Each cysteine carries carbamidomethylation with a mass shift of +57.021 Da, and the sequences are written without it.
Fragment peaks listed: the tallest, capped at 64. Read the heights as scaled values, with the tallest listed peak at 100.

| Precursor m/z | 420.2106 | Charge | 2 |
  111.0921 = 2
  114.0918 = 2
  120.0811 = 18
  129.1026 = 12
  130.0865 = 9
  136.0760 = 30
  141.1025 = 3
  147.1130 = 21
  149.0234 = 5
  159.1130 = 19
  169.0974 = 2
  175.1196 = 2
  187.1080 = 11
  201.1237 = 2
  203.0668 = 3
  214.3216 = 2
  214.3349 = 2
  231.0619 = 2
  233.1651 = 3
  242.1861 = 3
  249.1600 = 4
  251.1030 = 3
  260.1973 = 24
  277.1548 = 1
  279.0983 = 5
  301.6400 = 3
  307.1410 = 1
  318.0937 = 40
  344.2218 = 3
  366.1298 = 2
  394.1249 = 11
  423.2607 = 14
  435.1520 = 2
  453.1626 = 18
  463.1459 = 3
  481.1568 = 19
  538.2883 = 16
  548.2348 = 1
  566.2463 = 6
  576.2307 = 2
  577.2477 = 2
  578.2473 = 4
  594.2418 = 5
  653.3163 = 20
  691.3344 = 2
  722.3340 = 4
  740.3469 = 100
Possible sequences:
- VSDDYLK: 99%
Chemical formula: C37H58N8O14; Precursor mass error: -0.7 ppm; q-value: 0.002; Precursor neutral mass: 838.407 Da; Cleavage: one end was not made by the enzyme; Residues whose order the peaks leave open: none
Identified fragments: 129.10 y(1)-H2O; 130.09 y(1)-NH3; 136.08 Y immonium; 147.11 y(1); 159.11 a(2); 169.10 b(2)-H2O; 187.11 b(2); 203.07 internal-SD; 231.06 internal-DD; 242.19 y(2)-H2O; 249.16 internal-YL-CO; 251.10 internal-DY-CO; 260.20 y(2); 277.15 internal-YL; 279.10 internal-DY; 318.09 internal-SDD; 394.12 internal-DDY; 423.26 y(3); 481.16 internal-SDDY; 538.29 y(4); 653.32 y(5); 722.33 y(6)-H2O; 740.35 y(6)

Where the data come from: The proteins had been digested by trypsin. The spectra were recorded on Q Exactive HF-X. Peaks come from MaxQuant's processed lists, in which most multiply charged fragments are given as 1+.